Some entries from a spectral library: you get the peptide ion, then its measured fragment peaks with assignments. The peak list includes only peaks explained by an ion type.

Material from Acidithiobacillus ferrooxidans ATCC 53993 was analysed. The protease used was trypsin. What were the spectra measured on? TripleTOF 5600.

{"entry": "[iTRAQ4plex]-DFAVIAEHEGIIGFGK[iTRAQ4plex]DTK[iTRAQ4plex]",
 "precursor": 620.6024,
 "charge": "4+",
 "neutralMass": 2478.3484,
 "ms2": [[1434.8191, 8.2, "y11-H2O"], [1323.7708, 16.0, "y10"], [1213.5905, 9.6, "b10"], [1040.6022, 17.1, "y7"], [1022.5789, 10.7, "y7-H2O"], [890.4780, 20.9, "b7"], [836.5051, 11.9, "y5"], [761.4368, 30.3, "b6"], [690.3925, 25.7, "b5"], [577.3133, 100.0, "b4"], [514.2689, 6.7, "b8^2+"], [507.2864, 12.8, "y3"], [489.2861, 6.2, "y3-H2O"], [478.2403, 93.9, "b3"], [450.2519, 17.6, "a3"], [445.2536, 8.5, "int(GK[iTRAQ4plex]D)"], [407.2090, 15.7, "b2"], [392.2650, 38.8, "y2"], [291.2136, 29.9, "y1"], [260.1367, 25.0, "b1"], [145.1094, 23.6, "tag ion"], [120.0791, 8.3, "imm. F"], [110.0706, 40.3, "imm. H"]]}
Match probability: 0.99

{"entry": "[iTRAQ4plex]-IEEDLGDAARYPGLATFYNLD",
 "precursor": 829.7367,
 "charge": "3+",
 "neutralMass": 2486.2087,
 "ms2": [[1816.9136, 40.4, "b16"], [1798.9033, 75.3, "b16-H2O"], [1715.8590, 56.2, "b15"], [1644.8296, 52.9, "b14"], [1531.7456, 16.3, "b13"], [1514.7325, 15.6, "b13-NH3"], [1377.6805, 15.1, "b11"], [1360.6735, 19.3, "b11-NH3"], [1214.6023, 12.1, "b10"], [1168.6038, 17.7, "b20-H2O^2+"], [1058.5269, 11.8, "b9"], [987.4902, 20.9, "b8"], [916.4373, 57.9, "b7"], [898.4425, 12.3, "b7-H2O"], [801.4165, 21.4, "b6"], [744.3803, 41.5, "b5"], [729.3684, 17.6, "b12-NH3^2+"], [631.3056, 100.0, "b4"], [516.2713, 35.5, "b3"], [387.2327, 18.6, "b2"], [258.1923, 30.7, "b1"], [230.1992, 14.2, "a1"], [145.1104, 28.2, "tag ion"], [136.0778, 55.2, "imm. Y"], [120.0813, 51.7, "imm. F"]]}
Match probability: 0.99

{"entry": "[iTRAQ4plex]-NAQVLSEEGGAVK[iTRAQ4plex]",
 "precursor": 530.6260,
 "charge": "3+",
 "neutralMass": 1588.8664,
 "ms2": [[1129.5732, 1.2, "b10"], [1015.5265, 1.2, "b8"], [920.4872, 7.6, "y8"], [902.4664, 2.4, "y8-H2O"], [886.4864, 4.4, "b7"], [868.4691, 3.3, "b7-H2O"], [833.4471, 4.7, "y7"], [815.4217, 2.5, "y7-H2O"], [757.4225, 6.4, "b6"], [739.4236, 15.0, "b6-H2O"], [704.4064, 13.5, "y6"], [686.3848, 7.5, "y6-H2O"], [670.4032, 14.7, "b5"], [575.3604, 35.1, "y5"], [557.3152, 69.0, "b4"], [539.3129, 1.7, "b4-H2O"], [518.3393, 16.5, "y4"], [461.3226, 9.5, "y3"], [458.2471, 100.0, "b3"], [441.2248, 2.2, "b3-NH3"], [430.2507, 18.5, "a3"], [390.2845, 34.8, "y2"], [330.1925, 18.7, "b2"], [315.1316, 1.7, "int(EGGA)"], [302.1972, 6.0, "a2"], [291.2154, 53.4, "y1"], [259.1548, 9.7, "b1"], [259.0919, 2.0, "int(EE)"], [241.0826, 5.5, "int(EE-H2O)"], [186.0868, 1.7, "int(GGA)"], [145.1114, 4.4, "tag ion"], [102.0565, 8.9, "imm. E"]]}
Match probability: 0.99

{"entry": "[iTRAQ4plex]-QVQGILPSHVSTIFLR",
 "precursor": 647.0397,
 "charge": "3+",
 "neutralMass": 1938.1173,
 "ms2": [[1439.8101, 4.6, "y13"], [1269.7202, 13.5, "y11"], [1156.6400, 56.0, "y10"], [1138.6436, 12.3, "y10-H2O"], [1059.5876, 23.9, "y9"], [1041.5781, 5.1, "y9-H2O"], [972.5630, 20.4, "y8"], [967.5676, 9.4, "b8"], [955.5299, 4.4, "y8-NH3"], [949.5431, 9.2, "b8-H2O"], [835.4957, 62.6, "y7"], [817.4656, 9.9, "b14-H2O^2+"], [783.4824, 39.7, "b6"], [736.4267, 94.9, "y6"], [718.4143, 5.6, "y6-H2O"], [670.3921, 86.1, "b5"], [653.3676, 9.0, "b5-NH3"], [649.3977, 16.4, "y5"], [642.4006, 23.4, "a5"], [557.3091, 100.0, "b4"], [548.3472, 10.1, "y4"], [544.2955, 3.9, "b9-NH3^2+"], [540.2820, 10.9, "b4-NH3"], [531.3180, 4.4, "y4-NH3"], [500.2924, 30.0, "b3"], [472.2968, 9.3, "a3"], [418.2455, 11.7, "y3-NH3"], [372.2320, 23.3, "b2"], [344.2380, 6.3, "a2"], [324.1649, 7.5, "int(SHV)"], [322.1499, 9.6, "int(PSH)"], [304.1373, 8.4, "int(PSH-H2O)"], [302.1697, 7.2, "int(STI)"], [299.1713, 8.0, "int(QGI)"], [285.1545, 6.5, "int(VQG)"], [284.1603, 6.9, "int(STI-H2O)"], [273.1653, 43.0, "b1"], [271.1726, 8.3, "y2-NH3"], [261.1577, 5.2, "int(IF)"], [245.1732, 8.8, "a1"], [237.1322, 7.0, "int(HV)"], [233.1626, 8.5, "int(IF-CO)"], [228.1341, 4.6, "int(VQ)"], [225.0944, 6.8, "int(SH)"], [209.1368, 5.9, "int(HV-CO)"], [175.1190, 12.9, "y1"], [145.1084, 13.4, "tag ion"], [120.0805, 6.9, "imm. F"], [110.0713, 43.4, "imm. H"]]}
Match probability: 0.99